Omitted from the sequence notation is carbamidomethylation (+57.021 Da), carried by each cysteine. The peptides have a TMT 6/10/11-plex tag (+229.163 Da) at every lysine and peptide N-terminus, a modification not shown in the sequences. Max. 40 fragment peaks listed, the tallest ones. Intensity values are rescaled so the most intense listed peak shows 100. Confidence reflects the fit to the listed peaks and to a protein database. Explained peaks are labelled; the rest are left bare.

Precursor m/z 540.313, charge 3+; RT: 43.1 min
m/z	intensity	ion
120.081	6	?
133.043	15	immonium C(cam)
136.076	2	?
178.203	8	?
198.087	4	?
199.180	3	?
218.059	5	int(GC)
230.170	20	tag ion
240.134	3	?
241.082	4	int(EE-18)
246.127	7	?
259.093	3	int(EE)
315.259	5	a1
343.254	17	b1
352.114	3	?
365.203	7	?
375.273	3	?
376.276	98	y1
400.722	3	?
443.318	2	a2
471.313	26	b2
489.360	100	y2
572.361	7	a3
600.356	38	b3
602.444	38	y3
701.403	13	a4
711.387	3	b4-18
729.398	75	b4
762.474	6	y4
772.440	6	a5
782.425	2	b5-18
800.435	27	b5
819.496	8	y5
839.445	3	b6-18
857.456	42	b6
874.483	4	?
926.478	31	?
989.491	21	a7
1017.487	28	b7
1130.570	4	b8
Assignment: IQEEAGCLIK (99%)
Modified residues: only the fixed ones; Molecular formula: C65[13C]8H125N15[15N]2O21S; Bonds covered: 9 of 9; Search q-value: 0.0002; Neutral mass: 1617.917 Da; Stretches of unproven order: none

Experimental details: Sampled organism(s): Mus musculus. Experimental condition: run type: fraction series; material: liver; genotype: Hlcs floxed; time: 24 h fasted; tmt mix: eGFP-injected control and iCre-injected Hlcs liver knockout; fraction: 2. Enzyme used for proteolysis: trypsin. Data were collected with HCD fragmentation on Orbitrap Fusion Lumos.